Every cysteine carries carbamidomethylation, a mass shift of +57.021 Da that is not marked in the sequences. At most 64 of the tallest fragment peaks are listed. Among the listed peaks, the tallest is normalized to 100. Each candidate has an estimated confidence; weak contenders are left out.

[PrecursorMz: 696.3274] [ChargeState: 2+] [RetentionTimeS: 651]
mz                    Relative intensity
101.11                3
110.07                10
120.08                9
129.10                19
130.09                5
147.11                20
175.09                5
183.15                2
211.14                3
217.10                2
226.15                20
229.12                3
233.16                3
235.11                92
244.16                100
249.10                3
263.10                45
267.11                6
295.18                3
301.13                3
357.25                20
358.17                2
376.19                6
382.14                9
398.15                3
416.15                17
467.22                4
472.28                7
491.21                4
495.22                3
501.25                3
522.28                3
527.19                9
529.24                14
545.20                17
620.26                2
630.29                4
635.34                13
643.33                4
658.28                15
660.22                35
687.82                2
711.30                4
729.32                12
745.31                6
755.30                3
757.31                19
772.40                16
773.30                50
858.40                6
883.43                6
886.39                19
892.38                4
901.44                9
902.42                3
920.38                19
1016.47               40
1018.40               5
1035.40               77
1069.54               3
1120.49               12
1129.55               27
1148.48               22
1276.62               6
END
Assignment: DFLDEHYDIPK (99%)
PTMs: none
Monoisotopic mass: 1390.6405 Da
Error: -0.2 ppm
Share of listed intensity explained: 79%
Backbone bonds with an ion: 10 of 10
Peak labels: 101.11 [Imm-K] | 110.07 [Imm-H] | 120.08 [Imm-F] | 129.10 [y1-18] | 130.09 [y1-17] | 147.11 [y1] | 183.15 [int. IP-28] | 211.14 [int. IP] | 226.15 [y2-18] | 229.12 [int. LD] | 235.11 [a2] | 244.16 [y2] | 249.10 [int. EH-18] | 263.10 [b2] | 267.11 [int. EH] | 301.13 [int. HY] | 357.25 [y3] | 376.19 [b3] | 382.14 [int. DEH] | 416.15 [int. HYD] | 472.28 [y4] | 491.21 [b4] | 495.22 [int. LDEH] | 529.24 [int. HYDI] | 545.20 [int. DEHY] | 620.26 [b5] | 635.34 [y5] | 687.82 [precursor-17^2] | 729.32 [a6] | 757.31 [b6] | 772.40 [y6] | 883.43 [y7-18] | 892.38 [a7] | 901.44 [y7] | 920.38 [b7] | 1016.47 [y8] | 1035.40 [b8] | 1120.49 [a9] | 1129.55 [y9] | 1148.48 [b9] | 1276.62 [y10]

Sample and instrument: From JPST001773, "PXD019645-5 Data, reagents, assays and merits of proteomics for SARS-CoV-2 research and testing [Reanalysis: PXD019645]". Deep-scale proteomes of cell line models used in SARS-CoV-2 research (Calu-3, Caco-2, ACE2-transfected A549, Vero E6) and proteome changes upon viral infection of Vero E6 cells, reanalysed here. Digestion protease: trypsin. Analysis was carried out on Orbitrap Fusion Lumos.